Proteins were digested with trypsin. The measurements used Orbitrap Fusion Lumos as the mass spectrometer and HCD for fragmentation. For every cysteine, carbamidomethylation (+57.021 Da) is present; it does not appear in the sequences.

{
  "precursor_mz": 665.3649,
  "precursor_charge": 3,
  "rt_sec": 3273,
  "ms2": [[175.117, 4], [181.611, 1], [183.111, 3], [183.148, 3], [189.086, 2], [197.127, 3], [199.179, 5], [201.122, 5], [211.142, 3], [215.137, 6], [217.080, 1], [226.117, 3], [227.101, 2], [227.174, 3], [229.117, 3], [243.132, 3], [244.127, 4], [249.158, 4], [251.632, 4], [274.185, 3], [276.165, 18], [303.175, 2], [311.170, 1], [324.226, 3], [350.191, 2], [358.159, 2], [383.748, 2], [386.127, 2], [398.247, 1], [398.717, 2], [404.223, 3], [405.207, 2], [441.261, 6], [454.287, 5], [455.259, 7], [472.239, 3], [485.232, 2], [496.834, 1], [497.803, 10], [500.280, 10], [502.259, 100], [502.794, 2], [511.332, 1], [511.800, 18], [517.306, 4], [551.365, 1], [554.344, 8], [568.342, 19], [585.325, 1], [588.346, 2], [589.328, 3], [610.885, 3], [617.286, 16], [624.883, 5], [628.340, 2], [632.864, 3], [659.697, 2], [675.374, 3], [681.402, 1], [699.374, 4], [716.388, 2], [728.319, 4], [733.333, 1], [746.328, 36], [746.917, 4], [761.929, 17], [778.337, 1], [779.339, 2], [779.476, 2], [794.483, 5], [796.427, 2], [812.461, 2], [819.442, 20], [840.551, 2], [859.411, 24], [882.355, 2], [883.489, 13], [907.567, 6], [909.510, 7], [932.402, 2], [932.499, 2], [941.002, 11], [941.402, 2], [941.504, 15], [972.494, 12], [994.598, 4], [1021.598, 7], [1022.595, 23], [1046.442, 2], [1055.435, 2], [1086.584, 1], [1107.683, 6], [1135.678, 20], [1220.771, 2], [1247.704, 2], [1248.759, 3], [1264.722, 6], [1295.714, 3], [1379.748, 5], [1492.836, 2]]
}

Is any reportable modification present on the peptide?
None to report.

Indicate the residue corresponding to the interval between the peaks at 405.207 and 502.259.
The gap equals 97.052 and corresponds to proline (P), which has a residue mass of 97.053.

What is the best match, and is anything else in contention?
#1 LDKDARPLLLIEDPETR (99%)

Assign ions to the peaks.
175.117,y1
276.165,y2
405.207,y3
502.259,y4
251.632,y4++
617.286,y5
746.328,y6
859.411,y7
972.494,y8
1295.714,y11
761.929,y13++
819.442,y14++
883.489,y15++
589.328,y15+++
941.002,y16++
229.117,b2
472.239,b4
699.374,b6
350.191,b6++
796.427,b7
398.717,b7++
909.510,b8
455.259,b8++
1022.595,b9
511.800,b9++
1135.678,b10
568.342,b10++
1248.759,b11
624.883,b11++
1492.836,b13
746.917,b13++
485.232,y4-NH3
728.319,y6-H2O
502.794,b9-H2O++
201.122,a2
994.598,a9
1107.683,a10
1220.771,a11
183.148,internal PL-CO
199.179,internal LL-CO
211.142,internal PL
215.137,internal IE-CO
227.101,internal PE
227.174,internal LL
243.132,internal IE
244.127,internal DK
324.226,internal PLL
358.159,internal IED
941.504,y16++ isotope